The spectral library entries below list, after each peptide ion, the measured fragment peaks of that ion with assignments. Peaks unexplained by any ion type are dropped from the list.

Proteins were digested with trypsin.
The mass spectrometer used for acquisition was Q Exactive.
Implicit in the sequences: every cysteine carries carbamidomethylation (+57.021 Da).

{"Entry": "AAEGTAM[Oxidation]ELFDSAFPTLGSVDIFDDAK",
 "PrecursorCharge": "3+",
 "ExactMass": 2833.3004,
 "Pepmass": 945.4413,
 "ms2": {"1066.503": [999, "y10"], "1377.688": [646, "y13"], "595.272": [320, "y5"], "1179.590": [293, "y11"], "199.108": [283, "internal PT"], "823.382": [267, "y7"], "181.097": [255, "internal PT-H2O"], "1009.486": [250, "y9"], "890.395": [229, "b9"], "708.358": [223, "y6"], "1280.640": [222, "y12"], "777.310": [219, "b8"], "689.352": [197, "y13^2"], "171.113": [178, "internal LG"], "1359.668": [112, "y13-H2O"], "1310.554": [102, "b13"], "294.181": [98, "internal PTL-H2O"], "448.204": [91, "y4"], "218.150": [83, "y2"], "333.176": [83, "y3"], "872.381": [80, "b9-H2O"], "201.124": [76, "y2-NH3"], "1292.550": [76, "b13-H2O"], "147.113": [68, "y1"], "201.086": [67, "internal AE"], "922.451": [67, "y8"], "143.082": [57, "b2"], "312.192": [55, "internal PTL"]}}
Estimated probability: 99%

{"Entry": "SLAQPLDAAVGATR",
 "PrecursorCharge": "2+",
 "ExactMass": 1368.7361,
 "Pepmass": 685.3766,
 "ms2": {"970.530": [999, "y10"], "187.071": [358, "internal DA"], "201.123": [316, "b2"], "173.128": [301, "a2"], "258.108": [231, "internal DAA"], "175.119": [231, "y1"], "159.076": [176, "internal DA-CO"], "645.367": [155, "y7"], "760.394": [128, "y8"], "200.103": [110, "internal AQ"], "272.159": [106, "b3"], "540.793": [76, "y11-H2O^2"], "574.330": [65, "y6"], "873.477": [65, "y9"], "485.769": [61, "y10^2"], "404.224": [53, "y4"], "171.112": [52, "internal AV"], "1169.625": [50, "y12"], "779.389": [47, "b8-NH3"], "503.293": [44, "y5"], "1081.564": [41, "y11-NH3"], "326.169": [40, "internal PLD"], "1098.587": [32, "y11"], "400.219": [26, "b4"], "468.245": [25, "internal PLDAA"]}}
Estimated probability: 99%

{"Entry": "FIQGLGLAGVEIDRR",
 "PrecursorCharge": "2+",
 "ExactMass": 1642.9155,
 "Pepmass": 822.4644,
 "ms2": {"175.119": [999, "y1"], "331.220": [681, "y2"], "233.165": [300, "a2"], "1068.587": [273, "b11-NH3"], "1238.687": [187, "y12-NH3"], "898.477": [182, "y8-NH3"], "683.877": [173, "y13-NH3^2"], "827.438": [169, "y7-NH3"], "446.241": [161, "b4"], "242.150": [160, "internal GLA"], "692.390": [158, "y13^2"], "261.160": [156, "b2"], "813.456": [151, "parent-H2O^2"], "357.177": [72, "internal AGVE"], "1085.607": [65, "b11"], "559.327": [61, "b5"], "531.332": [50, "a5"], "1469.818": [50, "b14"], "313.209": [50, "y2-H2O"], "543.306": [49, "y10^2"], "389.217": [48, "b3"], "412.256": [48, "internal IQGL"]}}
Estimated probability: 99%

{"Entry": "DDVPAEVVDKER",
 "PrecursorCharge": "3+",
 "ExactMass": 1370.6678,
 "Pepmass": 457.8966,
 "ms2": {"175.119": [999, "y1"], "945.497": [568, "y8"], "521.779": [551, "y9^2"], "646.351": [527, "y5"], "141.102": [511, "internal PA-CO"], "874.459": [449, "y7"], "169.097": [396, "internal PA"], "298.139": [385, "internal PAE"], "231.060": [376, "b2"], "745.420": [361, "y6"], "432.256": [308, "y3"], "201.123": [300, "internal EV-CO"], "547.282": [270, "y4"], "203.066": [268, "a2"], "197.128": [247, "internal VP"], "473.249": [164, "y8^2"], "397.207": [149, "internal VPAE"], "229.118": [125, "internal EV"], "348.189": [119, "y9^3"], "628.339": [119, "y5-H2O"], "304.161": [100, "y2"], "300.153": [47, "internal AEV"], "323.679": [37, "y5^2"], "373.215": [37, "y6^2"], "856.445": [33, "y7-H2O"]}}
Estimated probability: 99%